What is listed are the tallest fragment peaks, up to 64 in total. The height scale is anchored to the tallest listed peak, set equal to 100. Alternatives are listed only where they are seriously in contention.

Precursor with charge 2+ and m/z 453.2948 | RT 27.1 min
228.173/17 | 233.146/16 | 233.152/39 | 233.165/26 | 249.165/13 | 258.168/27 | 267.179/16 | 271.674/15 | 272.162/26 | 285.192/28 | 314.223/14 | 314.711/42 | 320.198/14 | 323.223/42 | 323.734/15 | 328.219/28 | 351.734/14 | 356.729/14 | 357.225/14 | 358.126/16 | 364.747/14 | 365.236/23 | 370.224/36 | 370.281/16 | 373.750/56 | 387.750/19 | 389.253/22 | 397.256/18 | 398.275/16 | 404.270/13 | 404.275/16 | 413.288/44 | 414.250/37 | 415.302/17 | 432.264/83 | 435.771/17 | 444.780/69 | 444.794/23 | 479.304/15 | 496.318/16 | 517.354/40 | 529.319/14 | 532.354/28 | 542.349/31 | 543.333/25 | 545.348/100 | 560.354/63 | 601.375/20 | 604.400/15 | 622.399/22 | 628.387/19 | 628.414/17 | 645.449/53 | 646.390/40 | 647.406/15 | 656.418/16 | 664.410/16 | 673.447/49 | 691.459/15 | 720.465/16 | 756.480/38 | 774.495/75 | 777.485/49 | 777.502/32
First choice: KGVKFLTL
ID confidence: 90%
Lower-ranked matches: KGFVKITL, 10%
Theoretical neutral mass: 904.5746 Da | Mass error: +0.5 ppm | Backbone bonds with an ion: 7 of 7 | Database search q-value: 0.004 | Protein match: Ubiquitin carboxyl-terminal hydrolase 7 (Usp7, Q6A4J8) | Species: Mus musculus | Order not shown by the fragments: none
Ions assigned for the leading candidate: 233.152 -> y2, 267.179 -> b3-H2O, 271.674 -> b5-H2O²⁺, 285.192 -> b3, 328.219 -> y3-H2O, 351.734 -> y6-H2O²⁺, 387.750 -> b7²⁺, 389.253 -> y7²⁺, 413.288 -> b4, 432.264 -> int(GVKF), 444.780 -> prec-NH3²⁺, 542.349 -> b5-H2O, 543.333 -> b5-NH3, 560.354 -> b5, 645.449 -> a6, 656.418 -> b6-NH3, 673.447 -> b6, 720.465 -> y6, 756.480 -> b7-H2O, 774.495 -> b7, 777.485 -> y7

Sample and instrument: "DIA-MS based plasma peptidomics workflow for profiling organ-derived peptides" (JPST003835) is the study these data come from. Taxon: Mus musculus. Sample details: material: plasma; extract: endogenous peptide extract. A protease was not used on the sample before the peptides were measured. Mass spectrometer used: timsTOF HT.